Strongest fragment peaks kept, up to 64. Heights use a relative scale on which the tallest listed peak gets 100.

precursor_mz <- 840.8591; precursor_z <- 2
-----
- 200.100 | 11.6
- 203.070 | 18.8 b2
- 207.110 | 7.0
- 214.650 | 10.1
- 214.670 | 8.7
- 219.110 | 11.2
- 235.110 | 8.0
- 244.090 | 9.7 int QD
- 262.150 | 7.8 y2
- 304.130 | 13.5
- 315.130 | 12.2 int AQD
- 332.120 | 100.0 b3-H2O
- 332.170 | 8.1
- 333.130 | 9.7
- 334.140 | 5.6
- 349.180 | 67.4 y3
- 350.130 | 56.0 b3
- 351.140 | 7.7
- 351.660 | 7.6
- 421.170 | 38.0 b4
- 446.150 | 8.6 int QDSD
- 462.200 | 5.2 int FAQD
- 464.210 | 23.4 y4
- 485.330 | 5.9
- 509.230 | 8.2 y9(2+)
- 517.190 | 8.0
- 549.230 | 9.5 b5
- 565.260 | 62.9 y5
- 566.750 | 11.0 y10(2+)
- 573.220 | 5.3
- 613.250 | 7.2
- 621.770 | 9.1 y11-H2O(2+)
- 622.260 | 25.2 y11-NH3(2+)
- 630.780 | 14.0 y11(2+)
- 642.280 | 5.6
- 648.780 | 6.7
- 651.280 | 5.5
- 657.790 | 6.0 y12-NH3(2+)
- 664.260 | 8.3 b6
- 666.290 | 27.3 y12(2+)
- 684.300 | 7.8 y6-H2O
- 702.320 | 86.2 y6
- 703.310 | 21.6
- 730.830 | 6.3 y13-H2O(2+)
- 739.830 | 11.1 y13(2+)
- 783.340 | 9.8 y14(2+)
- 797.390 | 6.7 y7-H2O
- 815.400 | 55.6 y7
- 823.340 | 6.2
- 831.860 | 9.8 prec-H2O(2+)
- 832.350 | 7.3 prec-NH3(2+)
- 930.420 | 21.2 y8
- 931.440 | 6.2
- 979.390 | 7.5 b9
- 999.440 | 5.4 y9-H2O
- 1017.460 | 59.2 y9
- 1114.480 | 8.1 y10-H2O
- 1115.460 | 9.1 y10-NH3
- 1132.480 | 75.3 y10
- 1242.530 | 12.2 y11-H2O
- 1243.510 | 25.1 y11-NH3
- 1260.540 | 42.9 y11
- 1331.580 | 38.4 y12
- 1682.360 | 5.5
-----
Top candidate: DSFAQDSDIHTDSSR (0.99)
PTMs: none
Error: +0.8 ppm
Matched intensity: 84%
Backbone bonds with an ion: 13 of 14
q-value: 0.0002
Measured neutral mass: 1679.704 Da
Residues whose order the peaks leave open: S14-R15

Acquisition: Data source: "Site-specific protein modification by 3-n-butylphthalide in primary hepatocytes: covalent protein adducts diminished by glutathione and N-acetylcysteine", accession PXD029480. The origin of the sample is Rattus norvegicus. The enzyme used for digestion was trypsin. Instrument = Q Exactive HF-X.